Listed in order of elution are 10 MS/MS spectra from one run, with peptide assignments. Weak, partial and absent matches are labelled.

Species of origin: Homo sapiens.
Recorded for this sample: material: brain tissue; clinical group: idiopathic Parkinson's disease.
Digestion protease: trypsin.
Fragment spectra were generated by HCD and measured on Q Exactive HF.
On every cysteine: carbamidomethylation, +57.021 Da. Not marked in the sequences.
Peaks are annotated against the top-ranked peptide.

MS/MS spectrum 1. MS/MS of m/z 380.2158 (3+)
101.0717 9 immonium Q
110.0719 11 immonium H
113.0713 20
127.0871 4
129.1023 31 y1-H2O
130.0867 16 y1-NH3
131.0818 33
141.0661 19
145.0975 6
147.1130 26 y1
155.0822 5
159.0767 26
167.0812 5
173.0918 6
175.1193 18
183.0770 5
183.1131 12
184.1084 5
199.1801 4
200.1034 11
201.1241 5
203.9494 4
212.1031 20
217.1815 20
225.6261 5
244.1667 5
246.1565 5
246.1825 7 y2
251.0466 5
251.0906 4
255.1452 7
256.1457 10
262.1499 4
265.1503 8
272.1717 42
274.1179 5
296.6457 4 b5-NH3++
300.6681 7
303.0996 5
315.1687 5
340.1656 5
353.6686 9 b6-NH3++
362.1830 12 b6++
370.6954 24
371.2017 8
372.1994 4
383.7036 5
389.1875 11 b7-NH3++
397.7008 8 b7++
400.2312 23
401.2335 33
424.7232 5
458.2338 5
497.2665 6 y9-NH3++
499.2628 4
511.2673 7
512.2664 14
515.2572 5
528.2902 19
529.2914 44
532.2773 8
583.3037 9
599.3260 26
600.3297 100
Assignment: KQTHNNAVVK [0.90]
Mods: none | Elemental formula: C48H83N17O15 | Theoretical neutral mass: 1137.6255 Da | Error: +0.1 ppm | Intensity explained: 18% | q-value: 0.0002 | Measured neutral mass: 1137.626 Da | Order not shown by the fragments: K1-N6

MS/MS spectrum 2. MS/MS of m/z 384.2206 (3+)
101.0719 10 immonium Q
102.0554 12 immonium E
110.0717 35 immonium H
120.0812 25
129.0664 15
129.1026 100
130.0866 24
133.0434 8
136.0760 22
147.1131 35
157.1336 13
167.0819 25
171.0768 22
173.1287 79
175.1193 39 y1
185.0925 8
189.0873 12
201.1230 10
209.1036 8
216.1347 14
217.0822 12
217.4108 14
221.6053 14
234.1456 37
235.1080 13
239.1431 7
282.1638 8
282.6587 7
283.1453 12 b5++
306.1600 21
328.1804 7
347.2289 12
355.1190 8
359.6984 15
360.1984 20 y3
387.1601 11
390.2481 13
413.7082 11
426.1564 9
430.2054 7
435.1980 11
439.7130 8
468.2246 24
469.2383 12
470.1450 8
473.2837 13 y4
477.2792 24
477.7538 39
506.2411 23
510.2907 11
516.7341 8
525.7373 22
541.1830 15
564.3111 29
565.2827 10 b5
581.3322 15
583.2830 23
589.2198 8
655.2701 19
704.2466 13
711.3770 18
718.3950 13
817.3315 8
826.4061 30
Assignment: ARHEALLQGR [0.90]
Mods: none | Elemental formula: C48H83N19O14 | Theoretical neutral mass: 1149.6367 Da | Error: +2.8 ppm | Intensity explained: 13% | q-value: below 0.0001 | Measured neutral mass: 1149.640 Da | Order not shown by the fragments: A1-A5, Q8-G9

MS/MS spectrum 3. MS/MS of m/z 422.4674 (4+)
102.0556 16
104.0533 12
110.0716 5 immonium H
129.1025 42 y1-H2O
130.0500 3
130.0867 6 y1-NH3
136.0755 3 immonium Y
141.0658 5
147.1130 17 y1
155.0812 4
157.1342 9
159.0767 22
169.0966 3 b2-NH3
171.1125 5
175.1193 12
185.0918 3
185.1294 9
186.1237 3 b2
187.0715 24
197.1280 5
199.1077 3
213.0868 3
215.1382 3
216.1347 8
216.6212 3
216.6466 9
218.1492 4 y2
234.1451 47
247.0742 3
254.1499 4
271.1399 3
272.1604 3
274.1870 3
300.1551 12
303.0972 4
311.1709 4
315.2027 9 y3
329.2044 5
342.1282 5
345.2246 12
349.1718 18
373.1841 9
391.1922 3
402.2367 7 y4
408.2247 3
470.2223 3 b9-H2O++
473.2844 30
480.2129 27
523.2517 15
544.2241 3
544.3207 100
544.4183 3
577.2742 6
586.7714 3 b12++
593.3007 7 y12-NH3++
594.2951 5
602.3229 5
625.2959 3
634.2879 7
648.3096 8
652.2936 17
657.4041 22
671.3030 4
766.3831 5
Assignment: GKSDPYHATSGALSPAK [0.90]
Mods: none | Elemental formula: C73H115N21O25 | Theoretical neutral mass: 1685.8373 Da | Error: +1.9 ppm | Intensity explained: 17% | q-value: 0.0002 | Measured neutral mass: 1685.840 Da | Order not shown by the fragments: G1-K2, S3-A12
Probable co-eluting peptide: DAIAQAVR [z=2] - 175.12 y1, 187.07 b2, 274.19 y2, 300.16 b3, 345.22 y3, 473.28 y4, 544.32 y5, 657.40 y6

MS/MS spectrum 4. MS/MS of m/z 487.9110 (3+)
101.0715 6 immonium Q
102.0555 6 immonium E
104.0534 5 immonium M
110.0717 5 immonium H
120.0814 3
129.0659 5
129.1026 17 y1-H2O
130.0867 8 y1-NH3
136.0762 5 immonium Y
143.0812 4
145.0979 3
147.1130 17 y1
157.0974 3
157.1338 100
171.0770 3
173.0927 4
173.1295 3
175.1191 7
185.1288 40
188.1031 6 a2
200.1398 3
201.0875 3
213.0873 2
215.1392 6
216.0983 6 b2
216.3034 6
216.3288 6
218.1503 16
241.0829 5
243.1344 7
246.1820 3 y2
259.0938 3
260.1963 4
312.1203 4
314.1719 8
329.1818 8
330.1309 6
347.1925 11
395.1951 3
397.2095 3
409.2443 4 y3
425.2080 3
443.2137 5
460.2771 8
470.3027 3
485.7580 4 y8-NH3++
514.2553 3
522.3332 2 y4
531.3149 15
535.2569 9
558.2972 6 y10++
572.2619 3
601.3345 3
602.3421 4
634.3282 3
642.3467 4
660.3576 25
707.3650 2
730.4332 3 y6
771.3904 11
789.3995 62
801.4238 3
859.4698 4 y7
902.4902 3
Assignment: NTMGAQEAHIYVK [0.90]
Mods: none | Elemental formula: C63H100N18O20S | Theoretical neutral mass: 1460.7082 Da | Error: +2.0 ppm | Intensity explained: 19% | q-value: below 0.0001 | Measured neutral mass: 1460.711 Da | Order not shown by the fragments: N1-T2, G4-Q6, A8-H9
Probable co-eluting peptide: ALEEALEAK [z=2] - 185.13 b2, 218.15 y2, 314.17 b3, 347.19 y3, 443.21 b4, 460.28 y4, 514.26 b5, 531.31 y5, 660.36 y6, 789.40 y7, 902.49 y8

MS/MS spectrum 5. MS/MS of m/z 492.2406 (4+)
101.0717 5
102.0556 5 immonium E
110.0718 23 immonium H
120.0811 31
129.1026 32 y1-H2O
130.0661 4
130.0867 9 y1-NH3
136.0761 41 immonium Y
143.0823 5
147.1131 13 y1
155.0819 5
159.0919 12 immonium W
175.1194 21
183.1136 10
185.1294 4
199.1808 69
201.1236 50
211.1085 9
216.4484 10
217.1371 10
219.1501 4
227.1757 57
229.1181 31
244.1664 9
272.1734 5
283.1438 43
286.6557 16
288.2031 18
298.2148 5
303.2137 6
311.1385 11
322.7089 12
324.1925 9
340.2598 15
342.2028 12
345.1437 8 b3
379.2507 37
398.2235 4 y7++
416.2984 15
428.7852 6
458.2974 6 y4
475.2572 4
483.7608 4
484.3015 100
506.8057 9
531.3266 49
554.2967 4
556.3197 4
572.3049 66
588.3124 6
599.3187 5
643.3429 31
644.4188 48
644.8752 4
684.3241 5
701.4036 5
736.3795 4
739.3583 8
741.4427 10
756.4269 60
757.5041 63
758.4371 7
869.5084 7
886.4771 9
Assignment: NTEYKGEYWAEHPTIK [0.90]
Mods: none | Elemental formula: C90H128N22O28 | Theoretical neutral mass: 1964.9268 Da | Error: +3.3 ppm | Intensity explained: 13% | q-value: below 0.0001 | Measured neutral mass: 1964.933 Da | Order not shown by the fragments: N1-E3, Y4-W9, A10-H12, P13-I15

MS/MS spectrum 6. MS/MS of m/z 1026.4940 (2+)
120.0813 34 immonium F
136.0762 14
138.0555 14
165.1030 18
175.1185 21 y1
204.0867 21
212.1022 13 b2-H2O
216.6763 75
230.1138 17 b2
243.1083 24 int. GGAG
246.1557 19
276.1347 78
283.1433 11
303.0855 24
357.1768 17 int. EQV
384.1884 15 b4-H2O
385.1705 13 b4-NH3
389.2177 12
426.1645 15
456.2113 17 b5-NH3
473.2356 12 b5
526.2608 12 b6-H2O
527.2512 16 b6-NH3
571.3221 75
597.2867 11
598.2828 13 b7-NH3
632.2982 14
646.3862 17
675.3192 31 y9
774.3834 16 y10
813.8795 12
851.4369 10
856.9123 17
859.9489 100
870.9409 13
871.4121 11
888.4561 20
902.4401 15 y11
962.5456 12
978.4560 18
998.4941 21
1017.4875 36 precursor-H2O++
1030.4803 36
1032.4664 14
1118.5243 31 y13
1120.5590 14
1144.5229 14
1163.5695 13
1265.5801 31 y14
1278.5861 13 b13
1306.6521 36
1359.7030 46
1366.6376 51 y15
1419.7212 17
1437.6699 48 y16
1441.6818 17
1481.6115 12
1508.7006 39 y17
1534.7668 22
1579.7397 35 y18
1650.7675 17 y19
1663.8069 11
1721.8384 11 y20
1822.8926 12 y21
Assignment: QTTAAAAATFSEQVGGGSGGAGR [0.99]
Mods: none | Elemental formula: C83H134N28O33 | Theoretical neutral mass: 2050.9668 Da | Error: +3.2 ppm | Intensity explained: 40% | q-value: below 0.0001 | Measured neutral mass: 2050.973 Da | Order not shown by the fragments: Q1-T2, S11-E12, G15-G22
Probable co-eluting peptide: FYDANYDGKEYDPVEAR [z=2] - 246.16 y2, 426.16 b3, 571.32 y5, 978.46 y8, 1163.57 y10

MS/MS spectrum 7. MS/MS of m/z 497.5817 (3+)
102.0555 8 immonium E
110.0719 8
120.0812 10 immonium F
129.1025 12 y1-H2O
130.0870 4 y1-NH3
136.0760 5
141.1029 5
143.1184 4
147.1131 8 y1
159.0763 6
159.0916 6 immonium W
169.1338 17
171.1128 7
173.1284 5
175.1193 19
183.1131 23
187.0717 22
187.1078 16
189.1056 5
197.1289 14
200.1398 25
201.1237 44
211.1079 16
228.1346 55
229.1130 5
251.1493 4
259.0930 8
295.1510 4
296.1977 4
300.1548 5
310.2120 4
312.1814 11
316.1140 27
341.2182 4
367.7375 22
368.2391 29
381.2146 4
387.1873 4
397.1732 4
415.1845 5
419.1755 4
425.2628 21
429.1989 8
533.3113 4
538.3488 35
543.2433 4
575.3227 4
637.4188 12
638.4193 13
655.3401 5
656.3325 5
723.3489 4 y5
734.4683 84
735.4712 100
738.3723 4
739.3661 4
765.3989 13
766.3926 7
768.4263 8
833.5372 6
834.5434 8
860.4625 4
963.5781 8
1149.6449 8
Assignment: QSIINPDWNFEK [0.60]
Measured neutral mass: 1489.723 Da
Probable co-eluting peptide: LNLGEEVPVIIHR [z=3] - 175.12 y1, 228.13 b2, 341.22 b3, 425.26 y3, 538.35 y4, 637.42 y5, 734.47 y6, 833.54 y7

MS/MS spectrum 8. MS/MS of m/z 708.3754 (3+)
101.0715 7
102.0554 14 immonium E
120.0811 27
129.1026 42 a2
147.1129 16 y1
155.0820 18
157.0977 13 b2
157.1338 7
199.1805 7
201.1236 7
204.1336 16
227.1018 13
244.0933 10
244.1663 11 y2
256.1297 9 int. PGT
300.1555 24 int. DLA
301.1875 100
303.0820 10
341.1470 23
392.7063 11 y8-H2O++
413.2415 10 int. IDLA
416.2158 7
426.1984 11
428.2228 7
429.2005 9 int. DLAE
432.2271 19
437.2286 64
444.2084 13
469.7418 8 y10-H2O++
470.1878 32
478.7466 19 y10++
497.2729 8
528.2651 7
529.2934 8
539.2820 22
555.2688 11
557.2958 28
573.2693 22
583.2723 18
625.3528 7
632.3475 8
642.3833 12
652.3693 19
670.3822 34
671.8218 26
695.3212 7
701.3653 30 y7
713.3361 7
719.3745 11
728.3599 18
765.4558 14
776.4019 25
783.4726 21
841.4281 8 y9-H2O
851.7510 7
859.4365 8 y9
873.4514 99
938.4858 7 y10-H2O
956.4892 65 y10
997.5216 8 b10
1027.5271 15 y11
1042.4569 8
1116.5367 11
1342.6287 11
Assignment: GVIDLAEVEAVAPGTPTMGAPK [0.90]
Mods: none | Elemental formula: C93H155N23O31S | Theoretical neutral mass: 2122.0980 Da | Error: +3.0 ppm | Intensity explained: 27% | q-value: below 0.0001 | Measured neutral mass: 2122.104 Da | Order not shown by the fragments: G1-V2, I3-A10, G14-T15, P16-A20
Probable co-eluting peptide: SGLGELILPENEPGSSIMPGK [z=3] - 204.13 y2, 301.19 y3, 432.23 y4, 444.21 b5, 557.30 b6, 632.35 y6, 670.38 b7, 719.37 y7, 776.40 y8, 873.45 y9, 1116.54 y11, 1342.63 y13

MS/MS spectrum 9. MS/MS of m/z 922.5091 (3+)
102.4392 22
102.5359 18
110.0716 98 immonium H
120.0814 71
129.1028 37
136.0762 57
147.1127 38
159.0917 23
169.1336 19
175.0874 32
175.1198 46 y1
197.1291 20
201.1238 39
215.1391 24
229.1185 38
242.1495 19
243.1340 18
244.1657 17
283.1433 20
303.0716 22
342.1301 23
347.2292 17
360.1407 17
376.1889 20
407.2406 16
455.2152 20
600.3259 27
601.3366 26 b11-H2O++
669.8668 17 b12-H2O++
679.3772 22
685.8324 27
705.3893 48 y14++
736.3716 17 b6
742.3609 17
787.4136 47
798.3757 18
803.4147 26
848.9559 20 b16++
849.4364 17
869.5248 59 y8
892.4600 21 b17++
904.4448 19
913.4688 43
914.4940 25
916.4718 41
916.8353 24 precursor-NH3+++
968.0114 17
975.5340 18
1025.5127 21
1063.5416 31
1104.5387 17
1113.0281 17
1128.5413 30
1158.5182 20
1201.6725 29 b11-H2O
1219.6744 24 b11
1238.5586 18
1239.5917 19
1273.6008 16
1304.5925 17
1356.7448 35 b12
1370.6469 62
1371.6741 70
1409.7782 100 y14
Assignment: HLDRVDAVLVTHPGADSLPGLNSLLR [0.90]
Mods: none | Elemental formula: C121H201N37O37 | Theoretical neutral mass: 2764.4984 Da | Error: +2.6 ppm | Intensity explained: 29% | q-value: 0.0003 | Measured neutral mass: 2764.505 Da | Order not shown by the fragments: H1-D6, A7-T11, P13-D16, P19-L25

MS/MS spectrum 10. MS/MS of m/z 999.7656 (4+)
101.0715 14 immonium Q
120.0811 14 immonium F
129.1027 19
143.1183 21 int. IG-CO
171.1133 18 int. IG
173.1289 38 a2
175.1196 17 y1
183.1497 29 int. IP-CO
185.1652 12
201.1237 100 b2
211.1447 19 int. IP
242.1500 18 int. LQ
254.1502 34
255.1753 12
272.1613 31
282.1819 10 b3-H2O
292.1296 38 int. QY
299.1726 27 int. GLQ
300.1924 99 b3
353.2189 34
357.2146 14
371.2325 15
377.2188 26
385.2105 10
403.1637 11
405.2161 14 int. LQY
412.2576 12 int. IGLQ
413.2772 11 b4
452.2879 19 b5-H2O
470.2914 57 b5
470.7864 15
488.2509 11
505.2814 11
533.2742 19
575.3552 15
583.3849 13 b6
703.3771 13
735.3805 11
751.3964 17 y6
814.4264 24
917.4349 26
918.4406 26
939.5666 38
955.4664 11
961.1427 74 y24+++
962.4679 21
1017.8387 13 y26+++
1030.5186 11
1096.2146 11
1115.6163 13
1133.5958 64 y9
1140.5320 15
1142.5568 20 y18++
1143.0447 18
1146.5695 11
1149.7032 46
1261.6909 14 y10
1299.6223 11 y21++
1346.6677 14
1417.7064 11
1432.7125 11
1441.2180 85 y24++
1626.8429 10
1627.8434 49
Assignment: SLVIGLQYAGIPSVNSLHSVYNFCDKPWVFAQMVR [0.90]
Mods: only the fixed ones | Elemental formula: C184H279N47O49S2 | Theoretical neutral mass: 3995.0226 Da | Error: +2.7 ppm | Intensity explained: 57% | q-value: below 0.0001 | Measured neutral mass: 3995.033 Da | Order not shown by the fragments: S1-L2, Q7-A9, G10-I11, P12-V14, N15-L17, H18-D25, P27-V29, F30-V34